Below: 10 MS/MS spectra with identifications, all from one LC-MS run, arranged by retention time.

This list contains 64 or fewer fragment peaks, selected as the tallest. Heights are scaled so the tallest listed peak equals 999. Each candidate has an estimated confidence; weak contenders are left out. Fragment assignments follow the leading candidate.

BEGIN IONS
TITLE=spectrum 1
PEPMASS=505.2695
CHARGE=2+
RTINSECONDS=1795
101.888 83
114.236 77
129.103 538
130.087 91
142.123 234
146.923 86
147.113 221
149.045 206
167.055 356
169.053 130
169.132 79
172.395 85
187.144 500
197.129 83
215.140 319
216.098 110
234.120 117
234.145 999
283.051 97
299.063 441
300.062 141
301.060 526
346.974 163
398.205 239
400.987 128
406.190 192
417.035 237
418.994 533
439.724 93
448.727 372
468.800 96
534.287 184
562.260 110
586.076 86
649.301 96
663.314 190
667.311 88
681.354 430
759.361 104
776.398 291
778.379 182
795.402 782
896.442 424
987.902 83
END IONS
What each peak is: 147.113 [y1], 234.145 [y2], 406.190 [y4], 534.287 [y5], 681.354 [y6], 795.402 [y7], 398.205 [y7++], 896.442 [y8], 448.727 [y8++], 215.140 [b2], 776.398 [b7], 129.103 [y1-H2O], 130.087 [y1-NH3], 778.379 [y7-NH3], 439.724 [y8-H2O++], 197.129 [b2-H2O], 759.361 [b7-NH3], 187.144 [a2], 216.098 [int(TN)]
Potential peptides:
1) LTNFKGDSK (prob. 0.99)
Mods: none
Matched intensity: 58%
Observed mass: 1008.524 Da

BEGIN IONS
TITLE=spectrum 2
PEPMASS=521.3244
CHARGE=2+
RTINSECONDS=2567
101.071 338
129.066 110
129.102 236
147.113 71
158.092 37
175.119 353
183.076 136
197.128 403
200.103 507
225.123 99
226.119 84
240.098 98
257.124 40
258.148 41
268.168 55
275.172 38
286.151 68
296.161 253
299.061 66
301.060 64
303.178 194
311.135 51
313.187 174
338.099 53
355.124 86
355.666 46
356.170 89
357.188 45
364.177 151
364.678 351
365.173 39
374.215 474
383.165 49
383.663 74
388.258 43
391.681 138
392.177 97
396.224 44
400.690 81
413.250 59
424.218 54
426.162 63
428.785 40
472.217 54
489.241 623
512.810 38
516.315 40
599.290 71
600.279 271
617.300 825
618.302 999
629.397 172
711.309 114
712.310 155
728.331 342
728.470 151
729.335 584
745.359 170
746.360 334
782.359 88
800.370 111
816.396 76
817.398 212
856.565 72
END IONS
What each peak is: 147.113 [y1], 275.172 [y2], 388.258 [y3], 516.315 [y4], 629.397 [y5], 728.470 [y6], 856.565 [y7], 428.785 [y7++], 413.250 [b4], 129.102 [y1-H2O], 258.148 [y2-NH3], 396.224 [b4-NH3], 158.092 [a2], 512.810 [p-NH3++], 101.071 [imm Q]
Potential peptides:
1) ANKVIQLQK (prob. 0.90)
Mods: none
Matched intensity: 13%
Observed mass: 1040.634 Da

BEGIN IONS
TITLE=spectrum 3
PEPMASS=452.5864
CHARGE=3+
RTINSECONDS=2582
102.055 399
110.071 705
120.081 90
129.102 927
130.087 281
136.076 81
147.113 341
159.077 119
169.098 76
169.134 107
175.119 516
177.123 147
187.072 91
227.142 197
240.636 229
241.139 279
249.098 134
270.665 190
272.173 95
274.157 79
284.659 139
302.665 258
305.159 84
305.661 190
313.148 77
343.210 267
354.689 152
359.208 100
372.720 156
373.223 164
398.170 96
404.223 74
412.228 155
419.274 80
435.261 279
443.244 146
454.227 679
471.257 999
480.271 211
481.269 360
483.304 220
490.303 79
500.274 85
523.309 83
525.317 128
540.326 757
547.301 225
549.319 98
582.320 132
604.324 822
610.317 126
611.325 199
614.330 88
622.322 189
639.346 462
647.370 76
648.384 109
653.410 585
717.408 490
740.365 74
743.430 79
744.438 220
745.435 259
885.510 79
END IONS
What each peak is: 147.113 [y1], 547.301 [y4], 274.157 [y4++], 604.324 [y5], 302.665 [y5++], 717.408 [y6], 359.208 [y6++], 500.274 [y9++], 614.330 [y11++], 471.257 [b4], 284.659 [b5++], 639.346 [b6], 129.102 [y1-H2O], 130.087 [y1-NH3], 483.304 [y4-CH4SO], 540.326 [y5-CH4SO], 270.665 [y5-CH4SO++], 653.410 [y6-CH4SO], 454.227 [b4-NH3], 622.322 [b6-NH3], 398.170 [int(DNPA)]
Potential peptides:
1) KLDNPAIGPM[Oxidation]RK (prob. 0.99)
Mods: oxidation on M10
Matched intensity: 52%
Observed mass: 1354.737 Da

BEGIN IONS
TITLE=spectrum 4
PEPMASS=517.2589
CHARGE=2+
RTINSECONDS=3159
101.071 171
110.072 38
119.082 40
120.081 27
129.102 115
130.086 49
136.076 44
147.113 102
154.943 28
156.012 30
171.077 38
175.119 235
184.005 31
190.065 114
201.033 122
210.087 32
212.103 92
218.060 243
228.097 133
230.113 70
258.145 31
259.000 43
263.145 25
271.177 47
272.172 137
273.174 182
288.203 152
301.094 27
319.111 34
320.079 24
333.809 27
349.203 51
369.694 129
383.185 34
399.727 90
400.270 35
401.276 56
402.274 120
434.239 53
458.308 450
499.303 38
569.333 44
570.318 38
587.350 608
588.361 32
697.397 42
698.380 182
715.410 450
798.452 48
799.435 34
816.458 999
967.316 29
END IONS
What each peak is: 175.119 [y1], 288.203 [y2], 458.308 [y4], 587.350 [y5], 715.410 [y6], 816.458 [y7], 218.060 [b2], 319.111 [b3], 271.177 [y2-NH3], 697.397 [y6-H2O], 698.380 [y6-NH3], 349.203 [y6-H2O++], 798.452 [y7-H2O], 799.435 [y7-NH3], 399.727 [y7-H2O++], 301.094 [b3-H2O], 190.065 [a2], 212.103 [int(TQ-H2O)], 230.113 [int(TQ)], 101.071 [imm Q]
Potential peptides:
1) GC[Carbamidomethyl]TQEGILR (prob. 0.99)
Mods: carbamidomethylation on C2
Matched intensity: 68%
Observed mass: 1032.503 Da

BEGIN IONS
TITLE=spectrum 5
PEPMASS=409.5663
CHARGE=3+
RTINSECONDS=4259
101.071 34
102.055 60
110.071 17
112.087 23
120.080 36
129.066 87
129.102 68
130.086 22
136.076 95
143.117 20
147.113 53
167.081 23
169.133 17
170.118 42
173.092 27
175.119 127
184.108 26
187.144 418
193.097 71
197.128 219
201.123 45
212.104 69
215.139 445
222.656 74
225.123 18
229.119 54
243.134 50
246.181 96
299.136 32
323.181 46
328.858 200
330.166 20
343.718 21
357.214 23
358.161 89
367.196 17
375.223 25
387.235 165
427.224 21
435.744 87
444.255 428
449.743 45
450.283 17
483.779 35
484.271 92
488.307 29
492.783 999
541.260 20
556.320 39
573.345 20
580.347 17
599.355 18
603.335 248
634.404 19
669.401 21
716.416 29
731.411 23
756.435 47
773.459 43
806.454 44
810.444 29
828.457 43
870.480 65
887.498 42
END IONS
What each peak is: 175.119 [y1], 222.656 [y3++], 573.345 [y4], 343.718 [y5++], 773.459 [y6], 387.235 [y6++], 887.498 [y7], 444.255 [y7++], 492.783 [y8++], 328.858 [y8+++], 243.134 [b2], 541.260 [b5], 556.320 [y4-NH3], 669.401 [y5-NH3], 756.435 [y6-NH3], 870.480 [y7-NH3], 435.744 [y7-NH3++], 483.779 [y8-H2O++], 484.271 [y8-NH3++], 225.123 [b2-H2O], 102.055 [a1], 215.139 [a2], 184.108 [int(PN-CO)], 201.123 [int(SL)], 212.104 [int(PN)], 299.136 [int(PNS)], 330.166 [int(SLE)], 112.087 [imm R-NH3]
Potential peptides:
1) EIPNSLEIRR (prob. 0.99)
Mods: none
Matched intensity: 60%
Observed mass: 1225.677 Da

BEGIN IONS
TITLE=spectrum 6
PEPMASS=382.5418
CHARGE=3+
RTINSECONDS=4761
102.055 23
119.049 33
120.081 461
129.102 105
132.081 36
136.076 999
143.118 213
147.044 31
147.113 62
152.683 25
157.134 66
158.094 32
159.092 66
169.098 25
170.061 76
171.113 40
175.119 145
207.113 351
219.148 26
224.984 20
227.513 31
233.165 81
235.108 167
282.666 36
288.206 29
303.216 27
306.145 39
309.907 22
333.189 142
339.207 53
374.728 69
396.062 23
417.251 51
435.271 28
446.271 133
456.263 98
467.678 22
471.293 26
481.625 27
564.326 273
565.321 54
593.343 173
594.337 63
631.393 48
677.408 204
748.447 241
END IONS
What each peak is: 175.119 [y1], 303.216 [y2], 417.251 [y3], 564.326 [y4], 282.666 [y4++], 677.408 [y5], 339.207 [y5++], 748.447 [y6], 374.728 [y6++], 456.263 [y7++], 235.108 [b2], 158.094 [y1-NH3], 207.113 [a2], 306.145 [int(AYA)], 120.081 [imm F], 136.076 [imm Y]
Potential peptides:
1) YAYAIFNKR (prob. 0.99)
Mods: none
Matched intensity: 65%
Observed mass: 1144.604 Da

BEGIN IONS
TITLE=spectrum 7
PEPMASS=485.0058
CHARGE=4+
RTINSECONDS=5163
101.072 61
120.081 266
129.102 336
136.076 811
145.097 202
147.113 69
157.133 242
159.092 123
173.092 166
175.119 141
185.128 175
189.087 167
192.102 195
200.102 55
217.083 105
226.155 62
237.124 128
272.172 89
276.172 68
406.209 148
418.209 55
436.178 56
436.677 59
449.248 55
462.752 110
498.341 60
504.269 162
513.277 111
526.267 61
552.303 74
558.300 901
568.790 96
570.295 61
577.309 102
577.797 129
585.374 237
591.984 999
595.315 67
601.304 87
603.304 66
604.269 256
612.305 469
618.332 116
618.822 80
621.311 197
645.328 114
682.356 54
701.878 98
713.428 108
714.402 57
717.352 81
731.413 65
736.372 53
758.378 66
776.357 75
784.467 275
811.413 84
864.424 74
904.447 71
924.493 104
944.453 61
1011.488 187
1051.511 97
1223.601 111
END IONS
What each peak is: 175.119 [y1], 618.332 [y5], 731.413 [y6], 552.303 [y9++], 645.328 [y11++], 701.878 [y12++], 558.300 [y15+++], 591.984 [y16+++], 601.304 [y5-NH3], 237.124 [a2], 136.076 [imm Y], 159.092 [imm W]
Potential peptides:
1) YTGGRIGESWVITEGRR (prob. 0.99)
Mods: none
Matched intensity: 36%
Observed mass: 1935.994 Da
Further peaks fit a co-eluting peptide: SEPKFFLGEENR (3+, m/z 484.91): 217.083 [b2], 604.269 [y5], 717.352 [y6], 864.424 [y7], 1011.488 [y8]

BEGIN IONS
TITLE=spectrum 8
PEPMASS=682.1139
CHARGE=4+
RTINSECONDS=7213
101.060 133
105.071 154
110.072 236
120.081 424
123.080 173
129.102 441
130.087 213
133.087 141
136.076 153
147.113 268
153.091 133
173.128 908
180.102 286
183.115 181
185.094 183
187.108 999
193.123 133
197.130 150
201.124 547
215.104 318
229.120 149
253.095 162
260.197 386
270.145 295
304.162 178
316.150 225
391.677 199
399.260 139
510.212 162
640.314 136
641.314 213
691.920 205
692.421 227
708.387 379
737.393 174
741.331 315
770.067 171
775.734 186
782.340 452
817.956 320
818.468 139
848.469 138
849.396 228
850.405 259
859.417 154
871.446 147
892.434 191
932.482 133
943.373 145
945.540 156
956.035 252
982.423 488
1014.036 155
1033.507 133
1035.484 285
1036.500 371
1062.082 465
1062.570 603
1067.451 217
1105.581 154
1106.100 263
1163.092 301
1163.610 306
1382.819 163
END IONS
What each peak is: 147.113 [y1], 260.197 [y2], 945.540 [y8], 1382.819 [y12], 691.920 [y12++], 817.956 [y14++], 956.035 [y16++], 1062.082 [y18++], 708.387 [y18+++], 1105.581 [y19++], 737.393 [y19+++], 1163.092 [y20++], 775.734 [y20+++], 871.446 [y23+++], 201.124 [b2], 129.102 [y1-H2O], 130.087 [y1-NH3], 183.115 [b2-H2O], 270.145 [b3-H2O], 173.128 [a2], 316.150 [int(SLD)], 110.072 [imm H], 136.076 [imm Y], 692.421 [y12++ iso1]
Potential peptides:
1) LSSLDSPDYLHDPVKIDKVVEDLK (prob. 0.90)
Mods: none
Matched intensity: 42%
Observed mass: 2724.426 Da

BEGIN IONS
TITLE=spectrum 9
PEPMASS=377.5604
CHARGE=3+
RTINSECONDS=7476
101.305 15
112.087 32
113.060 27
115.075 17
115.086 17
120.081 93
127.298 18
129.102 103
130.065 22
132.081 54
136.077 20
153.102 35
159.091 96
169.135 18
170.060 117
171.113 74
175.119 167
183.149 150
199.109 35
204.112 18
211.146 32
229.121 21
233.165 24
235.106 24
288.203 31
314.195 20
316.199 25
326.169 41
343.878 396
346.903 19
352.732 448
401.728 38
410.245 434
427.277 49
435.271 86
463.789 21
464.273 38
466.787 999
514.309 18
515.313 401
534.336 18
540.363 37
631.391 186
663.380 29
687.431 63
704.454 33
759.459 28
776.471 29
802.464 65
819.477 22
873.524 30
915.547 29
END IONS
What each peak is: 175.119 [y1], 704.454 [y5], 352.732 [y5++], 819.477 [y6], 410.245 [y6++], 466.787 [y7++], 515.313 [y8++], 343.878 [y8+++], 199.109 [b2], 314.195 [y2-NH3], 427.277 [y3-NH3], 540.363 [y4-NH3], 687.431 [y5-NH3], 802.464 [y6-NH3], 401.728 [y6-NH3++], 915.547 [y7-NH3], 171.113 [a2], 183.149 [int(PL-CO)], 211.146 [int(PL)], 326.169 [int(PLD)], 112.087 [imm R-NH3], 120.081 [imm F]
Potential peptides:
1) TPLDFLLRR (prob. 0.99)
Mods: none
Matched intensity: 75%
Observed mass: 1129.659 Da

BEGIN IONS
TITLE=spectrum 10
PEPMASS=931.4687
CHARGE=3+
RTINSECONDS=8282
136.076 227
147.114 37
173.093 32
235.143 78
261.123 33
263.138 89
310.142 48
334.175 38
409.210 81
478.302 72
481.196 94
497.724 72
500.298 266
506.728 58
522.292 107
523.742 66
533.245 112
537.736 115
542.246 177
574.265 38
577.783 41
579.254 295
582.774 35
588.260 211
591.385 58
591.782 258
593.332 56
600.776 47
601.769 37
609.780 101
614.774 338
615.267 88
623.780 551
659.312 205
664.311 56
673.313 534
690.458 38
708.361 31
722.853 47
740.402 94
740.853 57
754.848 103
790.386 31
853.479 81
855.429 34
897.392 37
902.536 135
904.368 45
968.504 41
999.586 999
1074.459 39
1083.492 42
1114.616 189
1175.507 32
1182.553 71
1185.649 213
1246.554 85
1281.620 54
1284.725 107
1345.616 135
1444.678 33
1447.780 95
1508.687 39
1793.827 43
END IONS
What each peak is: 147.114 [y1], 478.302 [y4], 591.385 [y5], 690.458 [y6], 902.536 [y8], 999.586 [y9], 500.298 [y9++], 1114.616 [y10], 1185.649 [y11], 593.332 [y11++], 1284.725 [y12], 1447.780 [y13], 261.123 [b2], 904.368 [b8], 481.196 [b9++], 1074.459 [b10], 537.736 [b10++], 1175.507 [b11], 588.260 [b11++], 1246.554 [b12], 623.780 [b12++], 1345.616 [b13], 673.313 [b13++], 1508.687 [b14], 754.848 [b14++], 1793.827 [b17], 579.254 [b11-H2O++], 1182.553 [b12-CH4SO], 614.774 [b12-H2O++], 615.267 [b12-NH3++], 1281.620 [b13-CH4SO], 664.311 [b13-H2O++], 1444.678 [b14-CH4SO], 173.093 [int(TA)], 235.143 [int(VY-CO)], 263.138 [int(VY)], 310.142 [int(DPP)], 334.175 [int(AVY)], 409.210 [int(PPDV)], 522.292 [int(PPDVI)], 136.076 [imm Y]
Potential peptides:
1) YPSNM[Oxidation]SAHGLTAVYVADPPDVIAFLK (prob. 0.99)
Mods: oxidation on M5
Matched intensity: 77%
Observed mass: 2791.384 Da

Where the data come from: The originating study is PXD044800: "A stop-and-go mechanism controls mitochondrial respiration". The sample comes from Saccharomyces cerevisiae. Sample conditions: material: mitochondria. The proteins were cleaved with trypsin. Measured on Orbitrap Exploris 480.